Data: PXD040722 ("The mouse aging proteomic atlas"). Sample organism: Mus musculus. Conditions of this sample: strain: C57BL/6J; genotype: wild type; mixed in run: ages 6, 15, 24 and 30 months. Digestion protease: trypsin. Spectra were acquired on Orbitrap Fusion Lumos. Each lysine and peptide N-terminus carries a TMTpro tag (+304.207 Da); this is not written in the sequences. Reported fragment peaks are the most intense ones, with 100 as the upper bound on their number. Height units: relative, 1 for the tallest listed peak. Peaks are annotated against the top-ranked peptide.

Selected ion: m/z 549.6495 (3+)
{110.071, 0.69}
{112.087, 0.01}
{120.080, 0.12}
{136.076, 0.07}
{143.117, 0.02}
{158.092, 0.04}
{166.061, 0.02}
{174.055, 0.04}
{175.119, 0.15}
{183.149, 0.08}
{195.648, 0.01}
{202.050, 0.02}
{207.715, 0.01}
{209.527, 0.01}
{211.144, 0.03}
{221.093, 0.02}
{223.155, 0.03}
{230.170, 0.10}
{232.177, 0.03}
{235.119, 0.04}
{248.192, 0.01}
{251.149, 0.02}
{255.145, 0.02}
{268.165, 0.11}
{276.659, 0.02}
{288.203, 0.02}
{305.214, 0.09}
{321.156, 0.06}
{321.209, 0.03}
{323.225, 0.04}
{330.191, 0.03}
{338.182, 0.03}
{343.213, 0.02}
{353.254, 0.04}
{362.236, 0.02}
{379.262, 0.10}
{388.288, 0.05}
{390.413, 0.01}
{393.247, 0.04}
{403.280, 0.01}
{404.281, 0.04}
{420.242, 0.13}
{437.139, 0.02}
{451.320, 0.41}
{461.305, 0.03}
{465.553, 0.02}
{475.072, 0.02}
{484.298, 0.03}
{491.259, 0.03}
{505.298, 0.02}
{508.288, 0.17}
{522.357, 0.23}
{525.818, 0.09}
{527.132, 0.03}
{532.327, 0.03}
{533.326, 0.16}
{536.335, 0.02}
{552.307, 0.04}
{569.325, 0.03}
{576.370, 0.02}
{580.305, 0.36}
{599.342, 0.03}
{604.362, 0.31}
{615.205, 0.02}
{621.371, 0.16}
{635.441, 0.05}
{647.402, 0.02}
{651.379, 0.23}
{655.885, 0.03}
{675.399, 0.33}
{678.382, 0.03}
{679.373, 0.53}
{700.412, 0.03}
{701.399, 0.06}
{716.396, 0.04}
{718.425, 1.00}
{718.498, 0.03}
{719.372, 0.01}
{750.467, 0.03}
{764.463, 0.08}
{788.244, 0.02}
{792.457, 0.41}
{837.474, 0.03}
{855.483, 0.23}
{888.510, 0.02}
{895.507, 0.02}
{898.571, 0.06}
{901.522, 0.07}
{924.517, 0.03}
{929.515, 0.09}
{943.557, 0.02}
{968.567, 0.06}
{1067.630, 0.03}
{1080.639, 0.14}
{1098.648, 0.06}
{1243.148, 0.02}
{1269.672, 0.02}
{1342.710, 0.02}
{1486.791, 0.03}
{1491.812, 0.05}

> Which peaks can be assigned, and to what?
175.119 is y1 +R, 338.182 is y2 +Y, 508.288 is y4 +GL, 621.371 is y5 +L, 718.425 is y6 +P, 855.483 is y7 +H, 968.567 is y8 +I, 1067.630 is y9 +V, 362.236 is b1 +G, 580.305 is b2 +W(diox), 679.373 is b3 +V, 792.457 is b4 +I, 929.515 is b5 +H, 158.092 is y1-NH3, 321.156 is y2-NH3, 491.259 is y4-NH3, 701.399 is y6-NH3, 552.307 is a2, 651.379 is a3, 764.463 is a4, 901.522 is a5, 183.149 is int. PL-CO, 211.144 is int. PL, 223.155 is int. IH-CO, 235.119 is int. HP, 251.149 is int. IH, 268.165 is int. PLG, 110.071 is H immonium, 112.087 is R-NH3 immonium, 136.076 is Y immonium, 305.214 is intact tag

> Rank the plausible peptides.
  GW(diox)VIHPLGLYR (prob. 90%)